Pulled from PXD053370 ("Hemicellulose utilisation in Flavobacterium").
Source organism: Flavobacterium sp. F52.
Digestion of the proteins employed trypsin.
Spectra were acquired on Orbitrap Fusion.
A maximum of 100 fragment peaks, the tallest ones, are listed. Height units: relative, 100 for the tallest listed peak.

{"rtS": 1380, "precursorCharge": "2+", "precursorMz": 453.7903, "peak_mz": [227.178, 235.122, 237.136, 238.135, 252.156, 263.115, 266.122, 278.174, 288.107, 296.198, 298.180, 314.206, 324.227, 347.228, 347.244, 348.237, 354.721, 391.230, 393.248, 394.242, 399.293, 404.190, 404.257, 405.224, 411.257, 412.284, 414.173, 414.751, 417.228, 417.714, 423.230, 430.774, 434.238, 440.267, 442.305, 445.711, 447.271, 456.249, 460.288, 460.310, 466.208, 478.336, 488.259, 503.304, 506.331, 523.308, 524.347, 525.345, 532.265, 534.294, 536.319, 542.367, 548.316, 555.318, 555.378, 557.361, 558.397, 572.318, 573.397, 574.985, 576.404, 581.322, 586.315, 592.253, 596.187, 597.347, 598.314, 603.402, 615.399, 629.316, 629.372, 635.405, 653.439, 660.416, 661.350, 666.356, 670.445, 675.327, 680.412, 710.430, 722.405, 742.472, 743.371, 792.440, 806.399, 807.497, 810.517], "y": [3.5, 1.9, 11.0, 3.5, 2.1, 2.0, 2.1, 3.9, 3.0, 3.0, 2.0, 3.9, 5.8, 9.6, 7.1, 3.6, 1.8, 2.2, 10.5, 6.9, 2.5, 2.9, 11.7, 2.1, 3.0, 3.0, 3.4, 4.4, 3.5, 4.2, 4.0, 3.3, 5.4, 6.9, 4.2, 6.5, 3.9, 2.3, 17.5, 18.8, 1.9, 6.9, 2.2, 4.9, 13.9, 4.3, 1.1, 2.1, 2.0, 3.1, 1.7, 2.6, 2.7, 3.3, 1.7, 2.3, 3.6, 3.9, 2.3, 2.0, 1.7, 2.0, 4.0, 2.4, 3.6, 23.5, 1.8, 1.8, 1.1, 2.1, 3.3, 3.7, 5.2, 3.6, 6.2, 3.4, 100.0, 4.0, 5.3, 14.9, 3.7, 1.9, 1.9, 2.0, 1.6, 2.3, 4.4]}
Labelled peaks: 670.445 is y6, 460.310 is y4, 404.257 is y7++, 237.136 is b2, 347.228 is y3, 324.227 is int PIL, 442.305 is y4-H2O, 314.206 is int ILS, 447.271 is b4, 629.372 is b6-H2O, 296.198 is int ILS-H2O, 411.257 is int PILS, 573.397 is y5, 807.497 is y7, 742.472 is b7-H2O, 555.378 is y5-H2O
Suggested sequence: VHPILSLK (very strong)
Mods: none
Mass error: -4.2 ppm
Matched intensity: 39%
Bonds covered: 5 of 7